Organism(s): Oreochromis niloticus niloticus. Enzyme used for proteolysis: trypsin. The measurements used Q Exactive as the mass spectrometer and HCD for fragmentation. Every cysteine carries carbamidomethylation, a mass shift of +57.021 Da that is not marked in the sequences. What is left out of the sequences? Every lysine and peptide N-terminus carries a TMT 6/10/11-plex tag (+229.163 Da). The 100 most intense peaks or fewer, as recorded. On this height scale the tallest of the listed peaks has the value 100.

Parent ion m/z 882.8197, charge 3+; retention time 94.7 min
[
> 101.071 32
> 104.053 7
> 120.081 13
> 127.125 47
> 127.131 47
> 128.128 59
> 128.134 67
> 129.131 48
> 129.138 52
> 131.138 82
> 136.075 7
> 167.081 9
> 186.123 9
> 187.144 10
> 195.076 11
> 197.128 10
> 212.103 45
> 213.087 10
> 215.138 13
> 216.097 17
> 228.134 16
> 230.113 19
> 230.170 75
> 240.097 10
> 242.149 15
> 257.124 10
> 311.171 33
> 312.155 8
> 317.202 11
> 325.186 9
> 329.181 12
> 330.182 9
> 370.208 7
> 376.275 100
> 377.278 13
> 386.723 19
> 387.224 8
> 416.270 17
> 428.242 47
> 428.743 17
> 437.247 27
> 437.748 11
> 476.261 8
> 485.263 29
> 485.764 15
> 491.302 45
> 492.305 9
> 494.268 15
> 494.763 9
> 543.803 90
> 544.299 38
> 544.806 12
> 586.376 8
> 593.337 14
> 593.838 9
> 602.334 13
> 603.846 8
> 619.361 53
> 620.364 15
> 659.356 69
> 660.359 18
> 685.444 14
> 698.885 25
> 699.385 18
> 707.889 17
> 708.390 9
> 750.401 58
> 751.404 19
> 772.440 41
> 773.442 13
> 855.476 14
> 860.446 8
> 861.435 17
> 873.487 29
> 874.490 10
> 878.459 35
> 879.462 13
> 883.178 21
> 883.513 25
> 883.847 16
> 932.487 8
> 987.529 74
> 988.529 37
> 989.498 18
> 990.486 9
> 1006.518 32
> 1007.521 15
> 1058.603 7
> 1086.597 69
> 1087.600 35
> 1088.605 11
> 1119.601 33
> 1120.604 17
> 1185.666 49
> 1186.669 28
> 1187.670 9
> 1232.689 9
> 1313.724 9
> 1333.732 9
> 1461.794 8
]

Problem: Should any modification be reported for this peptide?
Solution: No, none to report.

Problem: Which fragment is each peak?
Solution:
376.275	y1+ +K
491.302	y2+ +D
619.361	y3+ +Q
750.401	y4+ +M
878.459	y5+ +Q
1006.518	y6+ +Q
1119.601	y7+ +L
1232.689	y8+ +L
1333.732	y9+ +T
1461.794	y10+ +Q
317.202	b1+ +S
416.270	b2+ +V
659.356	b4+ +QD
772.440	b5+ +L
873.487	b6+ +T
987.529	b7+ +N
1086.597	b8+ +V
1185.666	b9+ +V
1313.724	b10+ +Q
602.334	y3-NH3+
860.446	y5-H2O+
861.435	y5-NH3+
989.498	y6-NH3+
855.476	b6-H2O+
1058.603	a8+
187.144	internal LT-CO
197.128	internal LT-H2O
212.103	internal QT-H2O
215.138	internal LT
216.097	internal TN
228.134	internal VQ
230.113	internal QT
242.149	internal LQ
257.124	internal QQ
311.171	internal LTN-H2O
329.181	internal LTN
370.208	internal LQQ
101.071	Q immonium
104.053	M immonium
230.170	tag ion
127.125	reporter
127.131	reporter
128.128	reporter
128.134	reporter
129.131	reporter
129.138	reporter
131.138	reporter
377.278	y1+ 13C
492.305	y2+ 13C
620.364	y3+ 13C
660.359	b4+ 13C
751.404	y4+ 13C
773.442	b5+ 13C
874.490	b6+ 13C
879.462	y5+ 13C
988.529	b7+ 13C
1007.521	y6+ 13C
1087.600	b8+ 13C
1088.605	b8+ 13C2
1120.604	y7+ 13C
1186.669	b9+ 13C
1187.670	b9+ 13C2

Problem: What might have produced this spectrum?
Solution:
* SVQDLTNVVQTLLQQMQDK, 0.99

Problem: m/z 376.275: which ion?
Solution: That's y1+ at m/z 376.275, in other words the last residue (K), charge 1+.